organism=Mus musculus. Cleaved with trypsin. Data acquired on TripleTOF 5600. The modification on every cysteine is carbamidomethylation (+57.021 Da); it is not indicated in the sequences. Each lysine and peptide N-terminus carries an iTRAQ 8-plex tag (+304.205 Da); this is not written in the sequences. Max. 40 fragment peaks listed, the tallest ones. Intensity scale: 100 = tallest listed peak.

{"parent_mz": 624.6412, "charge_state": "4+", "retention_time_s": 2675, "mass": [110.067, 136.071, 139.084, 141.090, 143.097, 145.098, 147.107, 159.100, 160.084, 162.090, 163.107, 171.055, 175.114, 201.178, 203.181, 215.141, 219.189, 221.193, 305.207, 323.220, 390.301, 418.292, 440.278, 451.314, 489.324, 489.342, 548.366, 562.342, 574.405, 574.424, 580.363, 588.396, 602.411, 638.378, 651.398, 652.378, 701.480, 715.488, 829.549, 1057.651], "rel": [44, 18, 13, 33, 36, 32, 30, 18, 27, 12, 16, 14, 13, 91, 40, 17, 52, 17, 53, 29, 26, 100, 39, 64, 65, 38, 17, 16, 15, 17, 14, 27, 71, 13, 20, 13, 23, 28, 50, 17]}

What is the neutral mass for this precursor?
With 1.00728 as the proton mass, (m/z − 1.00728) × 4 = 2494.536 Da.

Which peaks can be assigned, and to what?
a1 at 390.30, b1 at 418.29, y1 at 451.31, b2 at 489.34, y2-H2O at 562.34, a3 at 574.42, y2 at 580.36, b3 at 602.41, y3 at 651.40, b4 at 715.49, b5 at 829.55, b7 at 1057.65

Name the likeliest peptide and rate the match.
IALLNVELELKAEK - secure, 99%

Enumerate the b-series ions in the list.
b1, b2, b3, b4, b5 and b7.

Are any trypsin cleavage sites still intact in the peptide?
The number of missed sites is 1: after K11.

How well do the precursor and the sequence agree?
-5.8 ppm, based on a calculated m/z of 624.6448.